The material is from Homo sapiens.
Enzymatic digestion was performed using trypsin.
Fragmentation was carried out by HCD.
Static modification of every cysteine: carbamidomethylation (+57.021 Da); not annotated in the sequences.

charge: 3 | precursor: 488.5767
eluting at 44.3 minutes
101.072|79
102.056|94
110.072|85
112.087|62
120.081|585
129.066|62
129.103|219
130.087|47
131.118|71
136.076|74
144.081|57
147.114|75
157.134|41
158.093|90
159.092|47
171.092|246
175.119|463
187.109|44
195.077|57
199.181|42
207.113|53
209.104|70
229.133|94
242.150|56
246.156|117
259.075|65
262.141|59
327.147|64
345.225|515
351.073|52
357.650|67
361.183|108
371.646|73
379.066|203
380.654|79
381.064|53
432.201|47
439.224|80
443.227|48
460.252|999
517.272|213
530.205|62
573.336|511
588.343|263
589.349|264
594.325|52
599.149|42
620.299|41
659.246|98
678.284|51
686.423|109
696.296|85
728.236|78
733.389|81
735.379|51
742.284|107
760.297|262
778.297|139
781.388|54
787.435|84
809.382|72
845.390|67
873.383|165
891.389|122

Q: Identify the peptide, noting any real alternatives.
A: {"EM[Oxidation]DRETLIDVAR": "high, 99%"}

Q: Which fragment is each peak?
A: y1+ at 175.119 | y2+ at 246.156 | y3+ at 345.225 | y4+ at 460.252 | y5+ at 573.336 | y6+ at 686.423 | y10++ at 594.325 | b6+ at 778.297 | b7+ at 891.389 | y1-NH3+ at 158.093 | y2-NH3+ at 229.133 | y4-NH3+ at 443.227 | b2-H2O+ at 259.075 | b4-H2O+ at 530.205 | b5-H2O+ at 659.246 | b6-H2O+ at 760.297 | b6-H2O++ at 380.654 | b7-H2O+ at 873.383 | a1+ at 102.056 | immonium R-NH3 at 112.087